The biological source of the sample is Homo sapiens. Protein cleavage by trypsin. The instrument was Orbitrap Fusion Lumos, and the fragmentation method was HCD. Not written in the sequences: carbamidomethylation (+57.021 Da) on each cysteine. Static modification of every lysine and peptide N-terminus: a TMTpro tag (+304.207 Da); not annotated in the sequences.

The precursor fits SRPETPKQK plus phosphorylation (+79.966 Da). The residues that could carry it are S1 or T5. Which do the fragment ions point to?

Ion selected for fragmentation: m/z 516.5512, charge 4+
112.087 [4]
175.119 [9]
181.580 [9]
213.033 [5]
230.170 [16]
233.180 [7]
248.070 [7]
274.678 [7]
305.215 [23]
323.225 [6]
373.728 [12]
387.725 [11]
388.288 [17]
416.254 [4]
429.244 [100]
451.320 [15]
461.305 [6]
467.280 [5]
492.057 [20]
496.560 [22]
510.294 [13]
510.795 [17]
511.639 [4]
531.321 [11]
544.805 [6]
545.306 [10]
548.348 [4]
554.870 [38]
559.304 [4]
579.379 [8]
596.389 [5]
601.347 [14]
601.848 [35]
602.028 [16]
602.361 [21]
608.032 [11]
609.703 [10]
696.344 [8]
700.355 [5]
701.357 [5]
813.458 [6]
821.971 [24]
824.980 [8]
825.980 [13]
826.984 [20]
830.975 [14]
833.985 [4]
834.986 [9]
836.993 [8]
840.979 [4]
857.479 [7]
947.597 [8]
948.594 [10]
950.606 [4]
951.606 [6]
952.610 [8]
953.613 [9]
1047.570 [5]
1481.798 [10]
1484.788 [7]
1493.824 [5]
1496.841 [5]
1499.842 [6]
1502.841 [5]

T5 is the modified position, so the peptide reads SRPET(+79.97)PKQK. T5 fits b2²⁺ at 274.678, b4²⁺ at 387.725 and b2 at 548.348; the alternative, S1, fails to.

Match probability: 99%
Annotation: b5-H3PO4²⁺ = 429.244, y4²⁺ = 554.870, tag ion = 305.215, p-H3PO4⁴⁺ = 492.057, y1 = 451.320, b4²⁺ = 387.725, b2-NH3 = 531.321, y2 = 579.379, b5-H3PO4 = 857.479, b2²⁺ = 274.678, y5-H3PO4²⁺ = 596.389, b2 = 548.348, imm. R-NH3 = 112.087